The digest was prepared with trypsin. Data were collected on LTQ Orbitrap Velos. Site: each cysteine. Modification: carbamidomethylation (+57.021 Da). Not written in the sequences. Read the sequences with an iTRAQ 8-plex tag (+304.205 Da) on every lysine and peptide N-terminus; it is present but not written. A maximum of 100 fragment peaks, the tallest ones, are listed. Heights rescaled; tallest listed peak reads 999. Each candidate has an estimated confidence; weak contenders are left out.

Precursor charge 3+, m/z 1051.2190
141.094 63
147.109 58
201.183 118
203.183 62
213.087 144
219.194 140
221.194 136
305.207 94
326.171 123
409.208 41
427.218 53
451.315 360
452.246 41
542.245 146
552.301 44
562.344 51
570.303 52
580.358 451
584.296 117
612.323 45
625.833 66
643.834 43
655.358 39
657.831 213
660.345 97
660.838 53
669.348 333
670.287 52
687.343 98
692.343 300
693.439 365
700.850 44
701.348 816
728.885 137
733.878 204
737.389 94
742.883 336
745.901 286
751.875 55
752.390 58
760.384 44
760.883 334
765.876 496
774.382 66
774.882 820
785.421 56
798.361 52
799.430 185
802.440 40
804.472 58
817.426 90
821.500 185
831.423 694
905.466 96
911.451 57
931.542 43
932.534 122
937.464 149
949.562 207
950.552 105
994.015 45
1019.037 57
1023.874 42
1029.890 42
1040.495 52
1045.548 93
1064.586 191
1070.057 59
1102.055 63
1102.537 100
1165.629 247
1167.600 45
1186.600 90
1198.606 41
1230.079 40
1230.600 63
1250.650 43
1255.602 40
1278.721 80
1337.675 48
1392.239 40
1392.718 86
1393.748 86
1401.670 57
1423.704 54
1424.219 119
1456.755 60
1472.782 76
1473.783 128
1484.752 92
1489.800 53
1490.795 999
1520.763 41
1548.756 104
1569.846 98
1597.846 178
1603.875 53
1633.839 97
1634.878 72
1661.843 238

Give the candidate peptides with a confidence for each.
M(+15.99)RLTQGCFSFLPDLTDQQIEK (99%)

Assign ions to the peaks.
{"y10": 1490.795, "b10²⁺": 774.882, "b9²⁺": 701.348, "b11²⁺": 831.423, "b10-H2O²⁺": 765.876, "y2": 580.358, "y3": 693.439, "y1": 451.315, "b9-H2O²⁺": 692.343, "y10²⁺": 745.901, "y7": 1165.629, "b11": 1661.843, "b8²⁺": 657.831, "y5": 949.562, "y6": 1064.586, "y4": 821.500, "b11-CH4SO": 1597.846, "b13²⁺": 937.464, "int(PDLTD)": 542.245, "int(PD)": 213.087, "y10-NH3": 1473.783, "int(LPD)": 326.171, "b5-H2O": 932.534, "b7²⁺": 584.296, "b10": 1548.756, "a11": 1633.839, "y10-NH3²⁺": 737.389, "precursor-NH3³⁺": 1045.548, "b10-CH4SO": 1484.752, "y9": 1393.748, "y8": 1278.721, "y10-H2O": 1472.782, "b16²⁺": 1102.055, "b4-H2O": 804.472, "b9": 1401.670, "y11": 1603.875, "int(PDLT)": 427.218, "y2-H2O": 562.344, "b14²⁺": 994.015, "b7": 1167.600, "y5-H2O": 931.542, "b8-CH4SO": 1250.650, "b1": 452.246, "a10": 1520.763, "y11²⁺": 802.440}

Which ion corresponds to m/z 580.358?
The signal at m/z 580.358 is annotated y2: the last 2 residues (EK), charge 1+.

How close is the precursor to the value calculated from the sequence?
The calculated value is m/z 1051.2174, and the resulting error is +1.5 ppm.

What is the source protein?
Multifunctional fusion protein (rbcS, Q9TK51), residues 1 to 21.